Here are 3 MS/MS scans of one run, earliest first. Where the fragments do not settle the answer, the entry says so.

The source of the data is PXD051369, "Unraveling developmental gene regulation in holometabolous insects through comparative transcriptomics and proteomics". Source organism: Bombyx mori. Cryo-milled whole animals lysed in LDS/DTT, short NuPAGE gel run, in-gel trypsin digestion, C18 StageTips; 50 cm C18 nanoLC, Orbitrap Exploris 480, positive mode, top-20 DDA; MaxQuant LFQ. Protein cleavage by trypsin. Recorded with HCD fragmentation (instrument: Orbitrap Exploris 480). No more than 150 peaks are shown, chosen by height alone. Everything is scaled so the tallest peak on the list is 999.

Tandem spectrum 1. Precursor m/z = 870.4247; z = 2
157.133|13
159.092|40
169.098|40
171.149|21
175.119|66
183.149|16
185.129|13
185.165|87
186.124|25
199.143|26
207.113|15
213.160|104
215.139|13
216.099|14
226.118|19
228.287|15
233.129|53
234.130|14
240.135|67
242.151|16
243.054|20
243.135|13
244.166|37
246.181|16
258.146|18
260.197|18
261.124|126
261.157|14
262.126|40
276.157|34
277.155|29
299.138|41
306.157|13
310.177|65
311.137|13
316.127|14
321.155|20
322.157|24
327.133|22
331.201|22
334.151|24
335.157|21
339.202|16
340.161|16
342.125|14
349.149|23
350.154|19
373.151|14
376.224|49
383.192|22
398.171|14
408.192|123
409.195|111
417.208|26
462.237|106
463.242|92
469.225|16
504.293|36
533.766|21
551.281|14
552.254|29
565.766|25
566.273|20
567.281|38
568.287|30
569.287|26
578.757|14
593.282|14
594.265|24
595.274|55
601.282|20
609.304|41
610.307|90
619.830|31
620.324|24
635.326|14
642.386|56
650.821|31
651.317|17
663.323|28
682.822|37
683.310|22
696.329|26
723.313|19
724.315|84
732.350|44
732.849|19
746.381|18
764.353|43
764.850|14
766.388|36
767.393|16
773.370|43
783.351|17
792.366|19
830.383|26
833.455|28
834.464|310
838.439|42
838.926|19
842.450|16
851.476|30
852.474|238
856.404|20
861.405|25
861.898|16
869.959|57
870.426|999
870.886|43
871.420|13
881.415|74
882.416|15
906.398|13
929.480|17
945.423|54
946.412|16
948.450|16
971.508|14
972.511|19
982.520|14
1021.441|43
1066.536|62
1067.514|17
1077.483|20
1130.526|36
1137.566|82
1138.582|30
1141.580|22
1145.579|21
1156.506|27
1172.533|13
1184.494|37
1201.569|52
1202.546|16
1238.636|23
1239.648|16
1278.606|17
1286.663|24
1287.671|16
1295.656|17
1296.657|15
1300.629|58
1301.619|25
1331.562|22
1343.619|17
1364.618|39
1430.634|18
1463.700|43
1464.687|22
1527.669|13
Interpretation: VLYYAK(+57.02)DFDVFM(+15.99)R
Reliability: more likely than not
Alternative assignments: none
Peak labels:
- y1, 175.12
- y2, 322.16
- y3, 469.23
- y5, 683.31
- y6, 830.38
- y7, 945.42
- y8, 1130.53
- y8++, 565.77
- y9, 1201.57
- y9++, 601.28
- y10, 1364.62
- y10++, 682.82
- y11, 1527.67
- y11++, 764.35
- b2, 213.16
- b3, 376.22
- y4-CH4SO, 504.29
- y6-CH4SO, 766.39
- y7-CH4SO, 881.42
- y8-CH4SO, 1066.54
- y8-CH4SO++, 533.77
- y9-CH4SO, 1137.57
- y9-CH4SO++, 569.29
- y10-CH4SO, 1300.63
- y10-CH4SO++, 650.82
- y11-CH4SO, 1463.70
- y11-CH4SO++, 732.35
- a2, 185.17
- p-H2O++, 861.41
- p++, 870.43
- y8++ isotope, 566.27
- y10-CH4SO++ isotope, 651.32
- y11-CH4SO++ isotope, 732.85
- y11++ isotope, 764.85
- y6-CH4SO isotope, 767.39
- y7-CH4SO isotope, 882.42

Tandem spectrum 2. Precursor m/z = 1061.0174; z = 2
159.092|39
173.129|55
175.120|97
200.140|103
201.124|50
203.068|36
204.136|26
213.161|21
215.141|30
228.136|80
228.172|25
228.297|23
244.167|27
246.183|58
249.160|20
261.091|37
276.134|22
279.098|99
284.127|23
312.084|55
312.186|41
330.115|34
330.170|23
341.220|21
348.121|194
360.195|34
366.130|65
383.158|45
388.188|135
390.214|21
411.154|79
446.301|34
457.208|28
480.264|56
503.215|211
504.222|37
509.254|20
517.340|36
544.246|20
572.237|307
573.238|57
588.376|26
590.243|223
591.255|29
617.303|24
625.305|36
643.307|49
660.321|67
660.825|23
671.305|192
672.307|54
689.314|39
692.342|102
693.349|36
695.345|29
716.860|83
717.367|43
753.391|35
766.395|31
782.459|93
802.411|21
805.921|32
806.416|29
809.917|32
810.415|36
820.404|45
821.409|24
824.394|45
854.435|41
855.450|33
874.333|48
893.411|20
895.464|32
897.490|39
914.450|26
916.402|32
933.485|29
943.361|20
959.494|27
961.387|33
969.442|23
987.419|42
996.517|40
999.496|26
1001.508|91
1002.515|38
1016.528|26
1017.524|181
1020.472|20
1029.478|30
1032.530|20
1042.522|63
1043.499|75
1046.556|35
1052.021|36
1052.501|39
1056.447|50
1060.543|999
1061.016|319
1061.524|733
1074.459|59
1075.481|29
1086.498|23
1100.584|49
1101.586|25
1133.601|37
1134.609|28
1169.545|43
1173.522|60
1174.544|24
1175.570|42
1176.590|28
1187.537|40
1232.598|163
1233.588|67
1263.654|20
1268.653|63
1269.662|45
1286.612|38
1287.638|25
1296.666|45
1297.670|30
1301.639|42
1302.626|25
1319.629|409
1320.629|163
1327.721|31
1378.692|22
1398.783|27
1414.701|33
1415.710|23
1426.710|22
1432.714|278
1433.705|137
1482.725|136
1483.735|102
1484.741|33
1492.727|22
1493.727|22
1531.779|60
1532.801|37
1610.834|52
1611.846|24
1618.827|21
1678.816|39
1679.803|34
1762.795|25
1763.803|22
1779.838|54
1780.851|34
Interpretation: NILTGEDNYVFTYTVNTR with an M+1 precursor
Reliability: more likely than not
Alternative assignments: none
Peak labels:
- y1, 175.12
- y3, 390.21
- y6, 753.39
- y7, 854.44
- y8, 1001.51
- y9, 1100.58
- y10, 1263.65
- y12, 1492.73
- y15, 1779.84
- b2, 228.14
- b3, 341.22
- b9, 1020.47
- y15-NH3, 1762.80
- a2, 200.14
- p-NH3++, 1052.02
- y8 isotope, 1002.52
- y9 isotope, 1101.59
- y12 isotope, 1493.73
- y15-NH3 isotope, 1763.80
- y15 isotope, 1780.85

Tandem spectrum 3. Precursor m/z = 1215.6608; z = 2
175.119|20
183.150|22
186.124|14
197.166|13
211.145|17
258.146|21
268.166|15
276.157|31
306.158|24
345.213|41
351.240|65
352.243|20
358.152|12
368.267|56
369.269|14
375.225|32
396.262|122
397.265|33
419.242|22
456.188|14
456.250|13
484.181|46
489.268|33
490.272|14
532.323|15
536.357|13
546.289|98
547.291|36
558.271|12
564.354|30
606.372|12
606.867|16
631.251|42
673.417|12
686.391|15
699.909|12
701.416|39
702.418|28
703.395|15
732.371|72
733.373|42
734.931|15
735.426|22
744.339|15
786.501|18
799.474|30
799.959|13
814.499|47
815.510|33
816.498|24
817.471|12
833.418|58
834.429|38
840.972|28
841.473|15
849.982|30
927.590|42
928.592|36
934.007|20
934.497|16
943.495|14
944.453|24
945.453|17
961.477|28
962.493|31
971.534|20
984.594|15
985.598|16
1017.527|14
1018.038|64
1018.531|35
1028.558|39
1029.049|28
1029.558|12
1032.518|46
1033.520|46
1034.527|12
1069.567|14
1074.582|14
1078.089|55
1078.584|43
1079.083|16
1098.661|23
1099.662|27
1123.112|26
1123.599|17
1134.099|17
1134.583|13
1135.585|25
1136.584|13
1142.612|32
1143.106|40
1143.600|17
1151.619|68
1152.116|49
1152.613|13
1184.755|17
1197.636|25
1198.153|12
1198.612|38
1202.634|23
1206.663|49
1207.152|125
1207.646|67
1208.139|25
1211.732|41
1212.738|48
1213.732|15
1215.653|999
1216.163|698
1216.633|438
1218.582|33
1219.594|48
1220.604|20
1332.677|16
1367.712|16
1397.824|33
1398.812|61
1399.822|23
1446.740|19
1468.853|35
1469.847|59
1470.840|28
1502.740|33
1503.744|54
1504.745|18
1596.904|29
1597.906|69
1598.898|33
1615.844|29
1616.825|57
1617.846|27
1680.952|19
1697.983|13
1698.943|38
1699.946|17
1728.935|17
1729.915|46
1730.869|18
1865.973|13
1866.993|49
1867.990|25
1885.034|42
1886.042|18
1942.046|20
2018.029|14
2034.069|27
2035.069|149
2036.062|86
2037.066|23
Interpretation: KGPIPAHLLGNIWAQ(+0.98)TWGNVEK
Reliability: about even
Alternative assignments: KGPIPAHLLGN(+0.98)IWAQTWGNVEK - about even
Peak labels for the leading candidate:
- y2, 276.16
- y3, 375.23
- y4, 489.27
- y5, 546.29
- y6, 732.37
- y7, 833.42
- y10, 1219.59
- y11, 1332.68
- y12, 1446.74
- y13, 1503.74
- y14, 1616.83
- y15, 1729.92
- y18, 2035.07
- y18++, 1018.04
- y19++, 1074.58
- y20++, 1123.11
- y21++, 1151.62
- b2, 186.12
- b4, 396.26
- b6, 564.35
- b7, 701.42
- b8, 814.50
- b9, 927.59
- b10, 984.59
- b11, 1098.66
- b12, 1211.73
- b12++, 606.37
- b13, 1397.82
- b14, 1468.85
- b14++, 734.93
- b15, 1597.91
- b16, 1698.94
- b16++, 849.98
- b17, 1885.03
- b18, 1942.05
- b18++, 971.53
- b19++, 1028.56
- b20++, 1078.09
- b21++, 1142.61
- y2-H2O, 258.15
- y8-H2O, 944.45
- y18-NH3, 2018.03
- b16-H2O, 1680.95
- b16-H2O++, 840.97
- b17-H2O, 1866.99
- b17-H2O++, 934.01
- b17-NH3++, 934.50
- b20-NH3++, 1069.57
- b21-NH3++, 1134.10
- a7, 673.42
- p-H2O++, 1206.66
- p-NH3++, 1207.15
- int PI-CO, 183.15
- int PI, 211.15
- int GPI, 268.17
- int PAH, 306.16
- int WGN, 358.15
- int IPAH, 419.24
- b4 isotope, 397.27
- y4 isotope, 490.27
- y5 isotope, 547.29
- b7 isotope, 702.42
- y6 isotope, 733.37
- b14++ isotope, 735.43
- y7 isotope, 834.43
- b16-H2O++ isotope, 841.47
- b9 isotope, 928.59
- y8-H2O isotope, 945.45
- b10 isotope, 985.60
- y18++ isotope, 1018.53
- b20++ isotope, 1078.58
- b20++ 2nd isotope, 1079.08
- b11 isotope, 1099.66
- b21++ isotope, 1143.11
- b21++ 2nd isotope, 1143.60
- y21++ isotope, 1152.12
- y21++ 2nd isotope, 1152.61
- p-NH3++ isotope, 1207.65
- p-NH3++ 2nd isotope, 1208.14
- b12 isotope, 1212.74
- b12 2nd isotope, 1213.73
- y10 isotope, 1220.60
- b14 isotope, 1469.85
- b14 2nd isotope, 1470.84
- y13 isotope, 1504.75
- b15 isotope, 1598.90
- b16 isotope, 1699.95
- b17-H2O isotope, 1867.99
- b17 isotope, 1886.04
- y18 isotope, 2036.06
- y18 2nd isotope, 2037.07